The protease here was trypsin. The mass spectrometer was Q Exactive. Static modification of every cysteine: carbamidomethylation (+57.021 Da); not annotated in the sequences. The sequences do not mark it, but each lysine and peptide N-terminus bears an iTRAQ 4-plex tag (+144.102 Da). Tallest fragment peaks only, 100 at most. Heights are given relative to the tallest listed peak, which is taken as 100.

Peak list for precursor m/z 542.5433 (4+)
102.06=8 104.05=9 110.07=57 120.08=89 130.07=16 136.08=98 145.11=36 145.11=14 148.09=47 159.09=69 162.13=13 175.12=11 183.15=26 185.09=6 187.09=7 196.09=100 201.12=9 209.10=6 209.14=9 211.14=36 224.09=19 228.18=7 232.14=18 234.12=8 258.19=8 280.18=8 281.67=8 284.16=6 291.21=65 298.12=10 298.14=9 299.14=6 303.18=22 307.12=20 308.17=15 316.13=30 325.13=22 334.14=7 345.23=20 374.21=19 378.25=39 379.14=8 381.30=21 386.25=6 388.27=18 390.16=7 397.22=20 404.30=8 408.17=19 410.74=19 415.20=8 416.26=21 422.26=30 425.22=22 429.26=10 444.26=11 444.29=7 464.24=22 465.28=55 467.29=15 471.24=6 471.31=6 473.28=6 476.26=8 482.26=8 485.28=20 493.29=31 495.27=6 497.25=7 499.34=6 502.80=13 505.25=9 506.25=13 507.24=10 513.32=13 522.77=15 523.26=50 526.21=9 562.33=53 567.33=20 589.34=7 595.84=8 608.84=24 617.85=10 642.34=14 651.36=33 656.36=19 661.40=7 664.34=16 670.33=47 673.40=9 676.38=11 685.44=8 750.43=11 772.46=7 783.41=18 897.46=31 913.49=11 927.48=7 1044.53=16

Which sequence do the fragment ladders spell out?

Precursor record: m/z 542.5433 | charge 4+ | neutral mass 2166.144 Da.

y ions read from the C-terminal end; the starting point is water plus a proton (19.018):
y1 291.21: +272.19 = K(+144.10)
y2 378.25: +87.04 = S
y3 465.28: +87.03 = S
y4 651.36: +186.08 = W
y5 750.43: +99.07 = V
y6 913.49: +163.06 = Y
Subtracting the last y ion from MH+: 1253.66 = a gap, not read here

b series | from N-terminus | start H+ (1.007):
b1 308.17: +307.16 = Y with the terminal +144.10
b3 523.26: +215.09 = a gap consistent with N + T, or Q + S
b4 670.33: +147.07 = F
b5 783.41: +113.08 = L/I
b6 897.46: +114.05 = N
b7 1044.53: +147.07 = F

From b 1044.53, y 913.49 and the neutral mass: 210.14 = a gap consistent with L/I + P

These singly charged ions give only part of the sequence: Y(215.09 Da)FLNF(210.14 Da)YVWSSK. Mass does not tell L from I, so L stands for either.

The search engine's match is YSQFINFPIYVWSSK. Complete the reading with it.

- SQ: calculated 215.091, observed 215.09
- PI: calculated 210.137, observed 210.14
Total: 2166.139 Da calculated, 2166.144 Da from the precursor.

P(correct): 0.99
Ion assignments: 291.21 is y(1), 378.25 is y(2), 465.28 is y(3), 651.36 is y(4), 750.43 is y(5), 913.49 is y(6), 308.17 is b(1), 523.26 is b(3), 670.33 is b(4), 783.41 is b(5), 897.46 is b(6), 1044.53 is b(7), 505.25 is b(3)-H2O, 280.18 is a(1), 495.27 is a(3), 642.34 is a(4), 374.21 is PIY internal, 473.28 is PIYV internal, 120.08 is immonium F, 136.08 is immonium Y, 159.09 is immonium W, 145.11 is tag ion